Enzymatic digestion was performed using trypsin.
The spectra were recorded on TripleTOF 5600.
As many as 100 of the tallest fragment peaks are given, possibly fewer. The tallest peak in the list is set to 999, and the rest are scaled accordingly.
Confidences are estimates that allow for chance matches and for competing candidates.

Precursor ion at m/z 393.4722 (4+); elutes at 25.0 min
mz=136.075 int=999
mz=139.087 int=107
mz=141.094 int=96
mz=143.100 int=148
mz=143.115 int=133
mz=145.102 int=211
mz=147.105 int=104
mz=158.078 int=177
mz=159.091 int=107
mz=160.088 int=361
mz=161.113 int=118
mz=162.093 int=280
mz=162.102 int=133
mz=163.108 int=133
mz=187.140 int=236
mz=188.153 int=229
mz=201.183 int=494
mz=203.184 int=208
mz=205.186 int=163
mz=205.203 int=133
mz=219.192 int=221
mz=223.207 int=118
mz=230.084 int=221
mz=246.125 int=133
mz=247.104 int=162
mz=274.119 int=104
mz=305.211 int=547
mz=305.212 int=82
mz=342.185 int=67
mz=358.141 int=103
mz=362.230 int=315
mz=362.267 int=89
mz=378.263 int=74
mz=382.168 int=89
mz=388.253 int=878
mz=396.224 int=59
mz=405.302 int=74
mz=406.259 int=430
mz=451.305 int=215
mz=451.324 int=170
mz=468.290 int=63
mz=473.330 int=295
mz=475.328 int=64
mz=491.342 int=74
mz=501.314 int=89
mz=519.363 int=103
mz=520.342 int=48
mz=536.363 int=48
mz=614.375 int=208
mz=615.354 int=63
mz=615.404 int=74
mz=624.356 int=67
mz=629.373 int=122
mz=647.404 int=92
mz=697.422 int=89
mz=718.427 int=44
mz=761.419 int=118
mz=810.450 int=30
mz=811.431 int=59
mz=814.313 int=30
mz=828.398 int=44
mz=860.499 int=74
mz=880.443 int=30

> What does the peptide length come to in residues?
The peptide is 7 residues long.

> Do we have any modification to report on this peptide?
Yes, as follows: an iTRAQ 8-plex tag on the N-terminus, oxidation on M5 and an iTRAQ 8-plex tag on K7.

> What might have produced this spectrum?
1. [iTRAQ8plex]-TIQYM[Oxidation]YK[iTRAQ8plex] (prob. 98%)

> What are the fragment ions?
- 136.075: Y immonium
- 305.212: cleaved tag
- 378.263: a1
- 406.259: b1
- 451.324: y1
- 491.342: a2
- 614.375: y2
- 647.404: b3
- 697.422: y3-CH4SO
- 761.419: y3

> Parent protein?
Legumain (LGMN, A0ABI7XKC3), residues 169 to 175.

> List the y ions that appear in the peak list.
y1, y2 and y3.

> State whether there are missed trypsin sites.
It has none.